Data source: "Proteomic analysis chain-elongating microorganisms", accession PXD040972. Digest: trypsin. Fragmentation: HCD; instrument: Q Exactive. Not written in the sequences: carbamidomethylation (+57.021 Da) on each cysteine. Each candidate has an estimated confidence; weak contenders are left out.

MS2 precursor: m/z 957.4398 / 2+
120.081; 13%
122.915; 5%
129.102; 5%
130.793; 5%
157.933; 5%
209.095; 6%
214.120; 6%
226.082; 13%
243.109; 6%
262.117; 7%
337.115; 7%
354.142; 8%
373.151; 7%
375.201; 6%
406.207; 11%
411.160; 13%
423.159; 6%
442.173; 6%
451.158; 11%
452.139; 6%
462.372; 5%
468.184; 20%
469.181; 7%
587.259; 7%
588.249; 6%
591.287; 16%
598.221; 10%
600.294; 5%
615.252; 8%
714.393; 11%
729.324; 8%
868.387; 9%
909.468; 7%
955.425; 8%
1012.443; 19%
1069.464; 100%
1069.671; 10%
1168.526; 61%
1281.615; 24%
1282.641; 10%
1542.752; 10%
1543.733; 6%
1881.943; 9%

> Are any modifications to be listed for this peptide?
Nope.

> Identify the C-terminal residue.
R, that is, arginine.

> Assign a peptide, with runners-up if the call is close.
ENQGGFIVGGSNYGQGSSR - 0.99

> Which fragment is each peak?
mz,ion
1069.464,y11
1168.526,y12
1281.615,y13
468.184,b5-H2O
1012.443,y10
591.287,y6
411.160,b4-H2O
120.081,imm F
226.082,b2-H2O
406.207,y4
1542.752,y16
868.387,y8
354.142,b3-H2O
955.425,y9
615.252,b6-H2O
729.324,b7-NH3
262.117,int GGF
214.120,int VGG
243.109,int NQ
375.201,int GGFI

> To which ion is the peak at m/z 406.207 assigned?
That peak, m/z 406.207, is y4: the last 4 residues (GSSR), charge 1+.